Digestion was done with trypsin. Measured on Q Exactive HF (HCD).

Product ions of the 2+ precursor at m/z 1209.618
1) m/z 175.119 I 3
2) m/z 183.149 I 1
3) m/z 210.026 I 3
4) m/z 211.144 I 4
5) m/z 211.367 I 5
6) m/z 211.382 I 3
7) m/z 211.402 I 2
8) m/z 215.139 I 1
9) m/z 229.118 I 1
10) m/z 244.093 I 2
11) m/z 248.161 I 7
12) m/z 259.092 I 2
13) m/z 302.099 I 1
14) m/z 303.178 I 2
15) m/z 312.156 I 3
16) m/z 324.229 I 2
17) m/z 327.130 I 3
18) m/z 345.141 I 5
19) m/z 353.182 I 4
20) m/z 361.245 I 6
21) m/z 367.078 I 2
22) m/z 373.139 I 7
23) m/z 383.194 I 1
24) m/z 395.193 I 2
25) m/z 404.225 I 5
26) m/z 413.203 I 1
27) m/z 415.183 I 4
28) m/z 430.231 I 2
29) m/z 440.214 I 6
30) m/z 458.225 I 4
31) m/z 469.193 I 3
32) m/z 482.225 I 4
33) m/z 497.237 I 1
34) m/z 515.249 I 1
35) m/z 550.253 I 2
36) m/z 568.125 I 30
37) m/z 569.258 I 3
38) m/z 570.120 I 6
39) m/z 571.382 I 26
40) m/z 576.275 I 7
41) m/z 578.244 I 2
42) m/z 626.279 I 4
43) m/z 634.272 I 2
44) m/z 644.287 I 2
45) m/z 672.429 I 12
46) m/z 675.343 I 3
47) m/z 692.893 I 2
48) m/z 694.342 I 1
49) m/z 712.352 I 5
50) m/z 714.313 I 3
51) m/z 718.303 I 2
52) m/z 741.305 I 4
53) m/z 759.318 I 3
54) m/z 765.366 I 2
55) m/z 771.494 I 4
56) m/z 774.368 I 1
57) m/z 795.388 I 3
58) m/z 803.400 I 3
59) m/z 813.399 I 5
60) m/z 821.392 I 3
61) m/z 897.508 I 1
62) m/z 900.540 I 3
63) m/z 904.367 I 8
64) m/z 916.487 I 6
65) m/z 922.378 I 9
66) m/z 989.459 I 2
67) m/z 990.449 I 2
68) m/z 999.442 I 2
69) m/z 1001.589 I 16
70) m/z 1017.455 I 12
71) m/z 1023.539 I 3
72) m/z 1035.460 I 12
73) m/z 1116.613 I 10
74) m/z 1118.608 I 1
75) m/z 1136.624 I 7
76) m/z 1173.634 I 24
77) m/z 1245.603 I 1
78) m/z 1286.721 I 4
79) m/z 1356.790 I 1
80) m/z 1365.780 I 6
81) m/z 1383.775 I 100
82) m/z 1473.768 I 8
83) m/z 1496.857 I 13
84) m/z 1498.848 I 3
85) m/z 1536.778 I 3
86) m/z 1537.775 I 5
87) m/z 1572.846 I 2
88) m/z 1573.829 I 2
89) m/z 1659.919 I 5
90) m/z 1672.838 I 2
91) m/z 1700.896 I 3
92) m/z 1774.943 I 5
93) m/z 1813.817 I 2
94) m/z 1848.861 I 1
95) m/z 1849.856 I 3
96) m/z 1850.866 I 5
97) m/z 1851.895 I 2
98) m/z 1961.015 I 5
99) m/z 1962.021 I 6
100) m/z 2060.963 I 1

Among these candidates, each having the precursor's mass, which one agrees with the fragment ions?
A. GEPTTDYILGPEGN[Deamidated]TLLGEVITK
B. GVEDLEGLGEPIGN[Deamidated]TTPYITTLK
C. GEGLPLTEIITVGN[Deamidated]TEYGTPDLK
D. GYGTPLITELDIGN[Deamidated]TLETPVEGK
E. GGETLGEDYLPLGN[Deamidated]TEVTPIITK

E, GGETLGEDYLPLGN[Deamidated]TEVTPIITK. Match counts for b and y ions: 2 for A, 2 for B, 2 for C, 0 for D and 24 for E.

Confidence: 99%
Assigned peaks: 248.161 [y2+] | 361.245 [y3+] | 571.382 [y5+] | 672.429 [y6+] | 771.494 [y7+] | 900.540 [y8+] | 1001.589 [y9+] | 1116.613 [y10+] | 1173.634 [y11+] | 1286.721 [y12+] | 1383.775 [y13+] | 1496.857 [y14+] | 1659.919 [y15+] | 1774.943 [y16+] | 1961.015 [y18+] | 244.093 [b3+] | 345.141 [b4+] | 458.225 [b5+] | 515.249 [b6+] | 644.287 [b7+] | 759.318 [b8+] | 922.378 [b9+] | 1035.460 [b10+] | 1245.603 [b12+] | 327.130 [b4-H2O+] | 440.214 [b5-H2O+] | 497.237 [b6-H2O+] | 626.279 [b7-H2O+] | 741.305 [b8-H2O+] | 904.367 [b9-H2O+] | 1017.455 [b10-H2O+] | 430.231 [a5+] | 183.149 [internal LP-CO] | 211.144 [internal LP] | 215.139 [internal TL] | 229.118 [internal EV] | 302.099 [internal GED] | 324.229 [internal LPL] | 383.194 [internal PLGN[Deamidated]] | 415.183 [internal LGED] | 1962.021 [y18+ isotope]